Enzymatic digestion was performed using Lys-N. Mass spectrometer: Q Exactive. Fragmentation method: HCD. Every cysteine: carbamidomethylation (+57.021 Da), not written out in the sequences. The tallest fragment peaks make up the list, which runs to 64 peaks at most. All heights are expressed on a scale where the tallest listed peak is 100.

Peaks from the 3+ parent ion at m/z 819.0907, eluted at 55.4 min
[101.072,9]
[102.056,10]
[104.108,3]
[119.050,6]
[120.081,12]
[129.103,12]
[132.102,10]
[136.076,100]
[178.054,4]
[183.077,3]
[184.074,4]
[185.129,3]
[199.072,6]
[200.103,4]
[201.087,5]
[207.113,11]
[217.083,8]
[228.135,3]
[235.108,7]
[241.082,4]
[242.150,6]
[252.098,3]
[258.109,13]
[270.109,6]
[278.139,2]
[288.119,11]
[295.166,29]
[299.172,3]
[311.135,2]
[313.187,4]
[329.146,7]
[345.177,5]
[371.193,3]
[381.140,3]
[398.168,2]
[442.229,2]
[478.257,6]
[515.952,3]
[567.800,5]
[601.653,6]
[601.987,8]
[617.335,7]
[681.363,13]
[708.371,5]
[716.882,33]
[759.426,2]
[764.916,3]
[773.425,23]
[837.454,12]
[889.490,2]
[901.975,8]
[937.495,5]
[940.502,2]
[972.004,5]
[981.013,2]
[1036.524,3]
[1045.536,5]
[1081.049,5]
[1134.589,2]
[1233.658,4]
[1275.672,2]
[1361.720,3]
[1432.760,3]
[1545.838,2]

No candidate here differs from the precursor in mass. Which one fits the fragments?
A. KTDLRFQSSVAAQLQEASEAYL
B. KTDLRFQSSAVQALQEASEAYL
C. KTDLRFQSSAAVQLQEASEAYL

Answer: B, KTDLRFQSSAVQALQEASEAYL. Matching b and y ions: 16 for A, 20 for B and 16 for C.

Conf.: 99%
Ion assignments: imm(Y) at 136.08; b13(2+) at 716.88; y2 at 295.17; b14(2+) at 773.43; b12(2+) at 681.36; int. QE at 258.11; b15(2+) at 837.45; imm(F) at 120.08; int. EAS at 288.12; int. AY-28 at 207.11; y1 at 132.10; imm(E) at 102.06; imm(Q) at 101.07; int. TD at 217.08; b16(2+) at 901.98; int. QEA at 329.15; b11(2+) at 617.34; int. AY at 235.11; int. LQ at 242.15; int. TD-18 at 199.07; int. EAS-18 at 270.11; b20(2+) at 1081.05; b10(2+) at 567.80; b17(2+) at 937.50; int. EA at 201.09; b3 at 345.18; b18-18(2+) at 972.00; b13-17(2+) at 708.37; b19(2+) at 1045.54; int. QAL at 313.19; b11 at 1233.66; int. QA at 200.10; int. LQE at 371.19; int. EA-18 at 183.08; int. VQ at 228.14; b19-18(2+) at 1036.52; int. AL at 185.13; b14-17(2+) at 764.92; b12 at 1361.72; b5-17(2+) at 299.17; b13 at 1432.76; int. ALQE at 442.23; b14 at 1545.84; b18(2+) at 981.01; b7 at 889.49; b10 at 1134.59; int. QEA-18 at 311.14